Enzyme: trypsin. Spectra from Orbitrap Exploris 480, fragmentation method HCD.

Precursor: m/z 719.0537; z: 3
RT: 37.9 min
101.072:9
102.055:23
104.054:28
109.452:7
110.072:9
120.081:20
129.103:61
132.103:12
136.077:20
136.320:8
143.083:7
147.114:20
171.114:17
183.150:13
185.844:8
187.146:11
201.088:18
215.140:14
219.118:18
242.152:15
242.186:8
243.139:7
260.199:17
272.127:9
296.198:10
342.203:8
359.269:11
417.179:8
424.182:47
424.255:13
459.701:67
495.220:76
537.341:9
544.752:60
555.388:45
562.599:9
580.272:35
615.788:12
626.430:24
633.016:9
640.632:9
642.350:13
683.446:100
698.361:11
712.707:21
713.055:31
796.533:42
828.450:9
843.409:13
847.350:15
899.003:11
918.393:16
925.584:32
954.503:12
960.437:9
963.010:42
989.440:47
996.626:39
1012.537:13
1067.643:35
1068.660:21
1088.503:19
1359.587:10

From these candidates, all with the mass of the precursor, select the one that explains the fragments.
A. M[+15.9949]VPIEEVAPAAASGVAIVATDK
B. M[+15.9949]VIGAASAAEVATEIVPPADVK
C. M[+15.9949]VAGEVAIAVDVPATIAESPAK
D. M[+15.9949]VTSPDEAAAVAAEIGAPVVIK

Option D: M[+15.9949]VTSPDEAAAVAAEIGAPVVIK.

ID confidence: confident, 99%
Peak annotations: y1 = 147.114 | y2 = 260.199 | y3 = 359.269 | y5 = 555.388 | y6 = 626.430 | y7 = 683.446 | y8 = 796.533 | y9 = 925.584 | y10 = 996.626 | y11 = 1067.643 | b8 = 847.350 | b9 = 918.393 | b10 = 989.440 | b11 = 1088.503 | b14 = 1359.587 | y1-H2O = 129.103 | y2-H2O = 242.186 | b4-H2O = 417.179 | a2 = 219.118 | parent-H2O(3+) = 713.055 | AA internal = 143.083 | AV internal = 171.114 | EA internal = 201.088 | AAV internal = 242.152 | EAA internal = 272.127 | PVV internal = 296.198 | imm. E = 102.055 | imm. M = 104.054